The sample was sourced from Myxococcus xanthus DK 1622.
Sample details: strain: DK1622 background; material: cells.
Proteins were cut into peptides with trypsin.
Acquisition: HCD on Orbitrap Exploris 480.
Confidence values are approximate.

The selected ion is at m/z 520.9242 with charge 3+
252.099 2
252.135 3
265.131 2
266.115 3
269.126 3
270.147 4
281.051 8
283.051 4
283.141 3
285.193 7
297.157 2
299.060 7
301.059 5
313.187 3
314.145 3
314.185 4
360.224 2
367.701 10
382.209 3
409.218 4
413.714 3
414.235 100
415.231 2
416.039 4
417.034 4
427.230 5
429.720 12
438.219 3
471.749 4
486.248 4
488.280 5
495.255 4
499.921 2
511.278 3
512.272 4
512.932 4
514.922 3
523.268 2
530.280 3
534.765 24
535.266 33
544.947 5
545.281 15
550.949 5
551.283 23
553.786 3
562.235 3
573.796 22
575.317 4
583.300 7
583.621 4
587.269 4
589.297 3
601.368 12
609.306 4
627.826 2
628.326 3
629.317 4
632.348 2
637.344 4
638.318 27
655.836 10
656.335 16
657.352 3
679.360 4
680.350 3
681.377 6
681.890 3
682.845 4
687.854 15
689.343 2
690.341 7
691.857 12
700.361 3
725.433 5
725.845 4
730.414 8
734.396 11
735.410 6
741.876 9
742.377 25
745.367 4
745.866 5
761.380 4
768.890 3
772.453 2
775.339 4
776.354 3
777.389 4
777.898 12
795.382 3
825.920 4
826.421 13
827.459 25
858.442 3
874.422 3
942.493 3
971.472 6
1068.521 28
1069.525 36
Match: ADVESSLRAEQEAR
Probability correct: 90%
Also possible: none
Molecular formula: C62H105N21O26 | Theoretical neutral mass: 1559.7540 Da | Matched intensity: 13% | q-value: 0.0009 | Neutral mass: 1559.751 Da
Interpreted peaks: {"y4^2": 252.135, "y9^2": 530.280, "y10^2": 573.796, "y11^2": 638.318, "y12^2": 687.854, "y13^2": 745.367, "b8": 858.442, "b8^2": 429.720, "y11-H2O^2": 629.317, "p-H2O^3": 514.922, "y13^2 iso1": 745.866}
Likely co-fragmented peptide: AGALNPATAGGKPPVNDHYAR [z=4] - b4 313.187, y3 409.218, b5 427.230, y7 874.422, y8 971.472, y9 1068.521